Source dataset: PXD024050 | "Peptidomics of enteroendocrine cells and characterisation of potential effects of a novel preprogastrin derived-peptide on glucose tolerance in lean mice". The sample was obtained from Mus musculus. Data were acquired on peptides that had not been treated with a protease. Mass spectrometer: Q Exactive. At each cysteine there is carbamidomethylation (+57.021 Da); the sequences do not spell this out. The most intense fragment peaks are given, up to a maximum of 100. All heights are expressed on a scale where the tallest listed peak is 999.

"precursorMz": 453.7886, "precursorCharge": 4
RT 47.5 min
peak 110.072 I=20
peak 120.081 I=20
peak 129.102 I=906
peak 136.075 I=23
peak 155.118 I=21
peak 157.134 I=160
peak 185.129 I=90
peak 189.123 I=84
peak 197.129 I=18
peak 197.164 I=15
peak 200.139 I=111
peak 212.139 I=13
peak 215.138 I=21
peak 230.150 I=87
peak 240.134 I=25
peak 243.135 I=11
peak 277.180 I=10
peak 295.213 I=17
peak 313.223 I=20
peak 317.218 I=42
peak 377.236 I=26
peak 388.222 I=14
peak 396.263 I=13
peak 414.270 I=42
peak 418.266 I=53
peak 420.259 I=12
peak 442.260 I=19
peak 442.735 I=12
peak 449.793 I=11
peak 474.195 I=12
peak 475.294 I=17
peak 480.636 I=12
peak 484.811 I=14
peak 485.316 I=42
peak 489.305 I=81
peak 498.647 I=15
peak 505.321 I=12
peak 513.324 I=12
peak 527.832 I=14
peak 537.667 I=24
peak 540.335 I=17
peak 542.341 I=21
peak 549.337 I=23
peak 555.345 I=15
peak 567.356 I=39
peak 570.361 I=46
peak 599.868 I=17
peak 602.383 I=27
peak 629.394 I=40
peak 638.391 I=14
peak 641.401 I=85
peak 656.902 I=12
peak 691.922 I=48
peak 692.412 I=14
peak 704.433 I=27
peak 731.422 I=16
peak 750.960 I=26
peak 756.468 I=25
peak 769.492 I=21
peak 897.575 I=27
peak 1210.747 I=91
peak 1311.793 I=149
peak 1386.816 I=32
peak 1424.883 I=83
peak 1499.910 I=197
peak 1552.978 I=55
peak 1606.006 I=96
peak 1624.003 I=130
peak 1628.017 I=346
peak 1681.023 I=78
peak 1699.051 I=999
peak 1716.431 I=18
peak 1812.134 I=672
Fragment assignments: 157.134 (a2) | 185.129 (b2) | 189.123 (y2) | 200.139 (internal AK) | 212.139 (internal TK-H2O) | 215.138 (internal LE-CO) | 230.150 (internal TK) | 243.135 (internal LE) | 295.213 (b3-H2O) | 313.223 (b3) | 317.218 (y3) | 377.236 (y11³⁺) | 414.270 (internal LATK) | 418.266 (y4) | 489.305 (y5) | 555.345 (b5) | 602.383 (y6) | 629.394 (y12²⁺) | 731.422 (y7) | 1210.747 (b11) | 1386.816 (y13) | 1499.910 (y14) | 1606.006 (b15-H2O) | 1624.003 (b15) | 1628.017 (y15) | 1681.023 (y16-H2O) | 1699.051 (y16) | 1812.134 (prec)
Putative peptide: IAKLEKAKAKELATKLG
Probability: 99%
Modified residues: none | Formula: C82H150N22O23 | Theoretical neutral mass: 1811.1244 Da | Mass error: +0.5 ppm | Intensity explained: 63% | Bonds covered: 12 of 16 | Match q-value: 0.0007 | Species: Mus musculus | Precursor neutral mass: 1811.125 Da | Residues whose order the peaks leave open: A7-K10, L16-G17